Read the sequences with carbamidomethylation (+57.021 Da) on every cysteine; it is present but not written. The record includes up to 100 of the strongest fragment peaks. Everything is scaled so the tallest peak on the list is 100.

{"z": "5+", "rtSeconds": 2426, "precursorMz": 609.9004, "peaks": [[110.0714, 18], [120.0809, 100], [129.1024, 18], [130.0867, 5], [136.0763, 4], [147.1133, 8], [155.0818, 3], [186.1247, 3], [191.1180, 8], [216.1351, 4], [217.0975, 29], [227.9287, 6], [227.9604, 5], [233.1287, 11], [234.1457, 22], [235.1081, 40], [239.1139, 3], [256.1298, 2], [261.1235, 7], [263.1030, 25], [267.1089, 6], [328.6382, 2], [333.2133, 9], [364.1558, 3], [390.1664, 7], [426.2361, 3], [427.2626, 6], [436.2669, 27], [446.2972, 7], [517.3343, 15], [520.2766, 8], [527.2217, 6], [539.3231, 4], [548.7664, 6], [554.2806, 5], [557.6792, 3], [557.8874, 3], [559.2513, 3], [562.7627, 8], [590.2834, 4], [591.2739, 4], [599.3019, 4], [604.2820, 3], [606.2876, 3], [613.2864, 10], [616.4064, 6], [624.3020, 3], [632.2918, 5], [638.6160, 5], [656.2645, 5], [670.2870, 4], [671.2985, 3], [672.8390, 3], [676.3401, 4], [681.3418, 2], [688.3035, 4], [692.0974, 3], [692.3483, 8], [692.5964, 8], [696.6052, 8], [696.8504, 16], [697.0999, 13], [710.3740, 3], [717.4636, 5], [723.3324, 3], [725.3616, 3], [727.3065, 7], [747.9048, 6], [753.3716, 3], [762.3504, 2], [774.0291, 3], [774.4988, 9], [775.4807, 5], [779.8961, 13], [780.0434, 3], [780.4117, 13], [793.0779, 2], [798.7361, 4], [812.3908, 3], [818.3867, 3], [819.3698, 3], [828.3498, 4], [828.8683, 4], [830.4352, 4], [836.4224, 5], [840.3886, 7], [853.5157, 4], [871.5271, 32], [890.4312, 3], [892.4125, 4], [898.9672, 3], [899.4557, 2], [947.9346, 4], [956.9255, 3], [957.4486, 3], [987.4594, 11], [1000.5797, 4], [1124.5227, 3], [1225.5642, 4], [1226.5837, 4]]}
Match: FDPYEHEALFHTPM(ox)EGKEPGTVALVSK (99%)
Modified residues: oxidation on M14 | Share of listed intensity explained: 57% | Bond coverage: 13 of 26 | Protein match: GrpE protein homolog (Grpel1, G5B2Z9) | Protein's organism: Heterocephalus glaber | Precursor neutral mass: 3044.466 Da | Residues whose order the peaks leave open: F1-D2, P3-E5, H6-F10, P13-K17, P19-T21
Labelled peaks: 110.0714 is imm. H, 120.0809 is imm. F, 129.1024 is y1-H2O, 130.0867 is y1-NH3, 136.0763 is imm. Y, 147.1133 is y1, 155.0818 is int(PG), 186.1247 is int(GK), 216.1351 is y2-H2O, 233.1287 is int(PY-CO), 234.1457 is y2, 235.1081 is a2, 239.1139 is int(HT), 256.1298 is int(PGT), 261.1235 is int(PY), 263.1030 is b2, 267.1089 is int(EH), 333.2133 is y3, 390.1664 is int(PYE), 426.2361 is int(PGTVA), 427.2626 is y9-H2O^2, 436.2669 is y9^2, 446.2972 is y4, 517.3343 is y5, 520.2766 is y15^3, 527.2217 is int(PYEH), 539.3231 is int(PGTVAL), 559.2513 is int(PM(ox)EGK), 616.4064 is y6, 656.2645 is int(PYEHE), 727.3065 is int(PYEHEA), 798.7361 is y22^3, 830.4352 is y16^2, 853.5157 is y9-H2O, 871.5271 is y9, 898.9672 is y17^2, 1000.5797 is y10

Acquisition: Species listed for the study: Mus musculus and Heterocephalus glaber. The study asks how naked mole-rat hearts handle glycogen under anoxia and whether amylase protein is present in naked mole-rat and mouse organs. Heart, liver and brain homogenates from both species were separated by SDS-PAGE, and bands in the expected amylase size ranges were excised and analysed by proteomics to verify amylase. Experimental condition: extract: in-gel tryptic digest. The protease used was trypsin. Precursors were fragmented using HCD; instrument: Orbitrap Exploris 480.